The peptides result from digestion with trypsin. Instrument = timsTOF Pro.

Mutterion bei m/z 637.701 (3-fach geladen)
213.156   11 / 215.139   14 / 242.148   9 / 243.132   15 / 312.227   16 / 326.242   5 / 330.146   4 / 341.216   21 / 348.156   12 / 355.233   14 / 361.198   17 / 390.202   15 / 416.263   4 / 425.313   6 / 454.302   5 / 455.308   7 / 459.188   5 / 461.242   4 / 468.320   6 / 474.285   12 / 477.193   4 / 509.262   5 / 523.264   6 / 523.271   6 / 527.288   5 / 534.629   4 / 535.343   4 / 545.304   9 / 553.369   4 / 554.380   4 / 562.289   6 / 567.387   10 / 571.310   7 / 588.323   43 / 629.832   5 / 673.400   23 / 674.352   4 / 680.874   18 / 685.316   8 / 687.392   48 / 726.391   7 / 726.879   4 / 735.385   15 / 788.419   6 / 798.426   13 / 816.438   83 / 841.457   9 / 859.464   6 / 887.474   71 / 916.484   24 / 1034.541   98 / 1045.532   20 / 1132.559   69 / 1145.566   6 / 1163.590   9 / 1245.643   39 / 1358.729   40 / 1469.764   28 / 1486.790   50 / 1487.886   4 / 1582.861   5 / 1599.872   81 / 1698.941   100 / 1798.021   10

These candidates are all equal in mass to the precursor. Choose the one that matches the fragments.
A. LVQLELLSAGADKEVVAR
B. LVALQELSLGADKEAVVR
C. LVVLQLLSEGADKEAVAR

Option C: LVVLQLLSEGADKEAVAR. Ion types: b and y; matched: 5 for A, 3 for B and 18 for C.

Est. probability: 99%
Fragment annotation:
242.148,int. LQ
312.227,b3
341.216,int. VLQ
355.233,int. LQL
416.263,y4
425.313,b4
454.302,int. VLQL
468.320,int. LQLL
523.264,y10²⁺
527.288,y5-H2O
545.304,y5
553.369,b5
673.400,y6
735.385,y14-NH3²⁺
788.419,y7
841.457,y8-H2O
859.464,y8
916.484,y9
1045.532,y10
1132.559,y11
1245.643,y12
1358.729,y13
1469.764,y14-NH3
1486.790,y14
1582.861,y15-NH3
1599.872,y15
1698.941,y16
1798.021,y17